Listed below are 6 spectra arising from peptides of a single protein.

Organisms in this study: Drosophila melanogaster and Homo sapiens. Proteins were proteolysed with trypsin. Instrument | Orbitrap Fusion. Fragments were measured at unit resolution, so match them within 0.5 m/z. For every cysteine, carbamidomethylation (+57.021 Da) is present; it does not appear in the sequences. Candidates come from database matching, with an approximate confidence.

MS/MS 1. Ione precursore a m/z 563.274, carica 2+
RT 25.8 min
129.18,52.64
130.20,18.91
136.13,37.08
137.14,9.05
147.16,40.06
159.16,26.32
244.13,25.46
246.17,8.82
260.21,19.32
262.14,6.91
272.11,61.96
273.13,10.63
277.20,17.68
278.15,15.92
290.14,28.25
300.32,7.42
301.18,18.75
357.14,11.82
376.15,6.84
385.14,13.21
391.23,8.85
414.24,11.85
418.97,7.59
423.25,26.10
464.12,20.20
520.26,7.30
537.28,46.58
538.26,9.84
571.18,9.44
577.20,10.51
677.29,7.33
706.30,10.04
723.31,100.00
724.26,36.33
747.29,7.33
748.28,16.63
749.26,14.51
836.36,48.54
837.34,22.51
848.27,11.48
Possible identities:
* ECIWNYLK [99%]
Fragment ions:
| m/z | ion |
|---|---|
| 147.16 | y1 |
| 260.21 | y2 |
| 423.25 | y3 |
| 537.28 | y4 |
| 723.31 | y5 |
| 836.36 | y6 |
| 418.97 | y6^2+ |
| 290.14 | b2 |
| 129.18 | y1-18 |
| 520.26 | y4-17 |
| 706.30 | y5-17 |
| 272.11 | b2-18 |
| 385.14 | b3-18 |
| 571.18 | b4-18 |
| 848.27 | b6-18 |
| 262.14 | a2 |
| 136.13 | immonium Y |
| 159.16 | immonium W |
| 538.26 | y4 13C |
| 724.26 | y5 13C |
| 837.34 | y6 13C |

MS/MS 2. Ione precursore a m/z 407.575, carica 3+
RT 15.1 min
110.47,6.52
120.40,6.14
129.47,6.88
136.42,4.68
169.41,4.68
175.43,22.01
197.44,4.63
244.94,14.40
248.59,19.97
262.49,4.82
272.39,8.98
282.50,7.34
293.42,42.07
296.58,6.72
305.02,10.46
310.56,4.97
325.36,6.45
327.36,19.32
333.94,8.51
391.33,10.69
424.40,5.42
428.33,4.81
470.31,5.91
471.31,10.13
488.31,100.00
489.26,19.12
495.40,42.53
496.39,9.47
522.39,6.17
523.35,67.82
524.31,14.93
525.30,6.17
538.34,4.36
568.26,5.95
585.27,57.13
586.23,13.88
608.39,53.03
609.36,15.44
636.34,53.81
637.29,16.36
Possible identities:
* GLRPVLPPSER [99%]
Fragment ions:
| m/z | ion |
|---|---|
| 391.33 | y3 |
| 488.31 | y4 |
| 244.94 | y4^2+ |
| 585.27 | y5 |
| 293.42 | y5^2+ |
| 327.36 | b3 |
| 424.40 | b4 |
| 523.35 | b5 |
| 262.49 | b5^2+ |
| 636.34 | b6 |
| 470.31 | y4-18 |
| 471.31 | y4-17 |
| 489.26 | y4 13C |
| 524.31 | b5 13C |
| 586.23 | y5 13C |
| 637.29 | b6 13C |

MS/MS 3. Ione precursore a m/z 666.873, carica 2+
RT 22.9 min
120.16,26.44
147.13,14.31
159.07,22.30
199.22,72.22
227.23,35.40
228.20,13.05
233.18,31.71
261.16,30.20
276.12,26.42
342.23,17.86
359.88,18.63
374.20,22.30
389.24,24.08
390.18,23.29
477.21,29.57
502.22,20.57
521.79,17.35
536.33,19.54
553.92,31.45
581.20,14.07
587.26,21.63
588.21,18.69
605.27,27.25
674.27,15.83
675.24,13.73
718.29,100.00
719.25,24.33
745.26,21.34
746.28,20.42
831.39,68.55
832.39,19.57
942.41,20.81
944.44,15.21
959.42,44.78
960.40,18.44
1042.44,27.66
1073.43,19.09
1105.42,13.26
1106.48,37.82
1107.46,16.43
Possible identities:
* IIM[Oxidation]QILQCGIK [99%]
Fragment ions:
| m/z | ion |
|---|---|
| 147.13 | y1 |
| 477.21 | y4 |
| 605.27 | y5 |
| 718.29 | y6 |
| 359.88 | y6^2+ |
| 831.39 | y7 |
| 959.42 | y8 |
| 1106.48 | y9 |
| 553.92 | y9^2+ |
| 227.23 | b2 |
| 374.20 | b3 |
| 502.22 | b4 |
| 1073.43 | b9 |
| 942.41 | y8-17 |
| 199.22 | a2 |
| 587.26 | y5-18 or a5 |
| 719.25 | y6 13C |
| 832.39 | y7 13C |
| 960.40 | y8 13C |
| 1107.46 | y9 13C |

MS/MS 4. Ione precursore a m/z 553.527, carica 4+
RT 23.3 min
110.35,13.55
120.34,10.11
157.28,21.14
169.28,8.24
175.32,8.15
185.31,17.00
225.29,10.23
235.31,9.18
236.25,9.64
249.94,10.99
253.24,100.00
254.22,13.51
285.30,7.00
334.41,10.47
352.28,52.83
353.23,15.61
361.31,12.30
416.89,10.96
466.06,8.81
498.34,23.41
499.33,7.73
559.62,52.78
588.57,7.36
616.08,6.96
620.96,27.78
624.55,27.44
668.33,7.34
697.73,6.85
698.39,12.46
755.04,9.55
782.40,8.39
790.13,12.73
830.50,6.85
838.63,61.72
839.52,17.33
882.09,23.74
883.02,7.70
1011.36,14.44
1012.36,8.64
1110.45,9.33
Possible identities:
* DHVPSPALFHVDNNGLHWR [99%]
Fragment ions:
| m/z | ion |
|---|---|
| 175.32 | y1 |
| 361.31 | y2 |
| 498.34 | y3 |
| 249.94 | y3^2+ |
| 668.33 | y5 |
| 782.40 | y6 |
| 624.55 | y10^2+ |
| 416.89 | y10^3+ |
| 697.73 | y11^2+ |
| 790.13 | y13^2+ |
| 838.63 | y14^2+ |
| 559.62 | y14^3+ |
| 882.09 | y15^2+ |
| 588.57 | y15^3+ |
| 620.96 | y16^3+ |
| 253.24 | b2 |
| 352.28 | b3 |
| 157.28 | y1-18 |
| 225.29 | b4^2+ or a2 |
| 353.23 | b3 13C |
| 499.33 | y3 13C |

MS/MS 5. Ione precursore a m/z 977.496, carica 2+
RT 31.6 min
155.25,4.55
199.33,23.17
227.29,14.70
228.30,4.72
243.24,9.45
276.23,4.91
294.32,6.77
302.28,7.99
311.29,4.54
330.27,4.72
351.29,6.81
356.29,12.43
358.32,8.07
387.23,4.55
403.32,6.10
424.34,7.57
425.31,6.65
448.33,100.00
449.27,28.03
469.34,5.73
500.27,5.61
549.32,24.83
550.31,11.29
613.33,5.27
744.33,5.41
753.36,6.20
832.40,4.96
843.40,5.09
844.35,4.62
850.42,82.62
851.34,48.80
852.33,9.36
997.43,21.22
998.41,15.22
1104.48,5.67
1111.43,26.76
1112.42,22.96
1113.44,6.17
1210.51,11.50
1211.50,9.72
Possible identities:
* LLGGQSGMVNFPGFTPGFK [99%]
Fragment ions:
| m/z | ion |
|---|---|
| 294.32 | y2 |
| 351.29 | y3 |
| 448.33 | y4 |
| 549.32 | y5 |
| 753.36 | y7 |
| 850.42 | y8 |
| 997.43 | y9 |
| 1111.43 | y10 |
| 1210.51 | y11 |
| 227.29 | b2 |
| 469.34 | b5 |
| 613.33 | b7 |
| 744.33 | b8 |
| 843.40 | b9 |
| 1104.48 | b11 |
| 276.23 | y2-18 |
| 832.40 | y8-18 |
| 199.33 | a2 |
| 449.27 | y4 13C |
| 550.31 | y5 13C |
| 851.34 | y8 13C |
| 998.41 | y9 13C |
| 1112.42 | y10 13C |
| 1211.50 | y11 13C |

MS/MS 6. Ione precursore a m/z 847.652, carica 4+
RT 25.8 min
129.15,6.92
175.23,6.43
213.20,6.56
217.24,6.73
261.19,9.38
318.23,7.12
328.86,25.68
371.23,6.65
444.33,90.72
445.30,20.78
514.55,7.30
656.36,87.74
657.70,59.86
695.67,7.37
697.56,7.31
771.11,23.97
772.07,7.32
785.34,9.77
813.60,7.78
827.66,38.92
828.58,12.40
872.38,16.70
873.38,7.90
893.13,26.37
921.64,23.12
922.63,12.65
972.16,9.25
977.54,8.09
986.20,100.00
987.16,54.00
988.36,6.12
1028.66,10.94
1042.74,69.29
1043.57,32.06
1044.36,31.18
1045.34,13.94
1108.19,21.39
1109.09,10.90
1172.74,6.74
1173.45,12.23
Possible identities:
* KLSTLGPHYHQMFIMGELMEGDSEPDPTAR [99%]
Fragment ions:
| m/z | ion |
|---|---|
| 175.23 | y1 |
| 444.33 | y4 |
| 656.36 | y6 |
| 328.86 | y6^2+ |
| 785.34 | y7 |
| 872.38 | y8 |
| 1173.45 | y11 |
| 771.11 | b13^2+ |
| 827.66 | b14^2+ |
| 893.13 | b15^2+ |
| 921.64 | b16^2+ |
| 986.20 | b17^2+ |
| 657.70 | b17^3+ |
| 1042.74 | b18^2+ |
| 1108.19 | b19^2+ |
| 1172.74 | b20^2+ |
| 445.30 | y4 13C |
| 873.38 | y8 13C |

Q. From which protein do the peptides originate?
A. Integrator complex subunit 5 (omd, Q9VFS6, Drosophila melanogaster).

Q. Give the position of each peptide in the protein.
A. IIMQILQCGIK (209-219), LLGGQSGMVNFPGFTPGFK (442-460), GLRPVLPPSER (729-739), ECIWNYLK (908-915), DHVPSPALFHVDNNGLHWR (916-934), KLSTLGPHYHQMFIMGELMEGDSEPDPTAR (958-987).

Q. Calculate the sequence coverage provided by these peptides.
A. Together they cover 98 out of 994 residues (10%).